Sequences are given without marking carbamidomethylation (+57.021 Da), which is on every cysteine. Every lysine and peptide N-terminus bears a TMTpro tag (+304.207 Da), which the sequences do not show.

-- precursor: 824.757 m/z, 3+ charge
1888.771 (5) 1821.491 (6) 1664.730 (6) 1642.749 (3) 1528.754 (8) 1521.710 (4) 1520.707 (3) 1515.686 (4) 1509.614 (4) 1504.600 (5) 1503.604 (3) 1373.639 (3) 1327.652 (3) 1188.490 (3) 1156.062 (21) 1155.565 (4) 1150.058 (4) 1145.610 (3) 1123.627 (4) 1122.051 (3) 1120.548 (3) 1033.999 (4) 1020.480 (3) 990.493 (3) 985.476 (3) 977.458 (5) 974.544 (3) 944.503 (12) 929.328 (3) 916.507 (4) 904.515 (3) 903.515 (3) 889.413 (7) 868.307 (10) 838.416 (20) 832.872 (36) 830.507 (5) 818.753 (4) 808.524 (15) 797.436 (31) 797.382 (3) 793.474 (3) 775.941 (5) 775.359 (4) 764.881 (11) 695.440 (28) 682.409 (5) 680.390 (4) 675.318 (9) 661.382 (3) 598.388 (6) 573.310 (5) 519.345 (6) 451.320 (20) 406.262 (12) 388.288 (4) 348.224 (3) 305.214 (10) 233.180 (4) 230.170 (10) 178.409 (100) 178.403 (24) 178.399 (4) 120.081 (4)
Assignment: TLYDFPGNDAEDLPFK and a sodium ion in place of a proton (+21.982 Da), position not fixed by the fragments - very likely, 90%
Protein's organism: Homo sapiens
Annotated peaks:
imm(F)	120.081
whole tag	305.214
y3++	348.224
b1	406.262
y1	451.320
b2	519.345
y7++	573.310
y2	598.388
b3	682.409
y3	695.440
y11++	764.881
b4	797.436
y4	808.524
precursor-H2O+++	818.753
y12++	838.416
a5	916.507
b5	944.503
y14++	977.458
y15++	1033.999
y7	1145.610
b9	1327.652
y11	1528.754
b12	1664.730

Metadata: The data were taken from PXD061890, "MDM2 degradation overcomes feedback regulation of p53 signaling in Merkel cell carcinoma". Species of origin: Homo sapiens. Peptides were generated by digestion with trypsin. Tandem mass spectra were obtained on Orbitrap Fusion Lumos by means of HCD fragmentation.